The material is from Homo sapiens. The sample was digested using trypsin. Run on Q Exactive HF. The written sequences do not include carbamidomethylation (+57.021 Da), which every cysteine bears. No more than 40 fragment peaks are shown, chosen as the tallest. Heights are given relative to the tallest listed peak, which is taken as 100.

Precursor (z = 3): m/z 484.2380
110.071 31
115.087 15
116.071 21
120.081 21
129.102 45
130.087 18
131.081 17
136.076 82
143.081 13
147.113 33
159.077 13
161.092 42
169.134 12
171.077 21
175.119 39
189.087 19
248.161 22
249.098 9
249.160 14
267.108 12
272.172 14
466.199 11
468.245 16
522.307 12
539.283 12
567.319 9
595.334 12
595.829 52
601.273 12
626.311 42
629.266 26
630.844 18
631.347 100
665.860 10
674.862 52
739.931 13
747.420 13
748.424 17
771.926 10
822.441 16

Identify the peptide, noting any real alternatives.
#1 AQEHYPVSAGYTK (99%)

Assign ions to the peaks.
147.113,y1
248.161,y2
468.245,y4
539.283,y5
626.311,y6
822.441,y8
466.199,b4
629.266,b5
129.102,y1-H2O
130.087,y1-NH3
116.071,y2-NH3++
601.273,a5
110.071,imm(H)
136.076,imm(Y)